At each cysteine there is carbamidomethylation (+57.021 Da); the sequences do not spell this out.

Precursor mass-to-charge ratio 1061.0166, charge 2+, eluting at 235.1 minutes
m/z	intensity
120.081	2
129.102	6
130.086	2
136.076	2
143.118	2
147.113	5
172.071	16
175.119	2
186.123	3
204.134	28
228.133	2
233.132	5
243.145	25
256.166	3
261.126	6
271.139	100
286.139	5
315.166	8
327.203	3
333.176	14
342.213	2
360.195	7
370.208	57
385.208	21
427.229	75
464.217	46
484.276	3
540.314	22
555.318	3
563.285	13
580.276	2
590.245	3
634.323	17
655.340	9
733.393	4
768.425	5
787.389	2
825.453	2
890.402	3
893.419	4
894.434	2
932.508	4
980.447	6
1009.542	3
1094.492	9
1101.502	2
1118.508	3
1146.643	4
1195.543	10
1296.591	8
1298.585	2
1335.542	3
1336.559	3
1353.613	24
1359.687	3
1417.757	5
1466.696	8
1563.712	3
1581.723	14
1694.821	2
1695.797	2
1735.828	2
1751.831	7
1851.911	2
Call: [+43.0058]-GAVVGIDLGTTNSCVAVMEGK
How sure: 99%
Chemical formula: C87H149N25O32S2
Calculated mass: 2120.0242 Da
Mass error: -2.6 ppm
Cleavages seen: 19 of 20
Protein: Stress-70 protein, mitochondrial (HSPA9, P38646)
Taxon: Homo sapiens
Order taken from the database: G1-A2
Peak labels:
120.081	2	none
129.102	6	y1-H2O
130.086	2	y1-NH3
136.076	2	none
143.118	2	none
147.113	5	y1
172.071	16	b2
175.119	2	none
186.123	3	y2-H2O
204.134	28	y2
228.133	2	none
233.132	5	none
243.145	25	a3
256.166	3	internal VVG
261.126	6	none
271.139	100	b3
286.139	5	internal GID
315.166	8	y3-H2O
327.203	3	internal AVVG
333.176	14	y3
342.213	2	a4
360.195	7	none
370.208	57	b4
385.208	21	internal VGID
427.229	75	b5
464.217	46	y4
484.276	3	none
540.314	22	b6
555.318	3	none
563.285	13	y5
580.276	2	none
590.245	3	none
634.323	17	y6
655.340	9	b7
733.393	4	y7
768.425	5	b8
787.389	2	none
825.453	2	b9
890.402	3	none
893.419	4	y8
894.434	2	none
932.508	4	none
980.447	6	y9
1009.542	3	none
1094.492	9	y10
1101.502	2	none
1118.508	3	none
1146.643	4	none
1195.543	10	y11
1296.591	8	y12
1298.585	2	none
1335.542	3	none
1336.559	3	none
1353.613	24	y13
1359.687	3	none
1417.757	5	none
1466.696	8	y14
1563.712	3	y15-H2O
1581.723	14	y15
1694.821	2	y16
1695.797	2	none
1735.828	2	none
1751.831	7	y17
1851.911	2	none

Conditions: Species of origin: Homo sapiens. Sample conditions: material: cell line; strain: TYKNUCP. The digestion used trypsin. Fragmentation was done with HCD.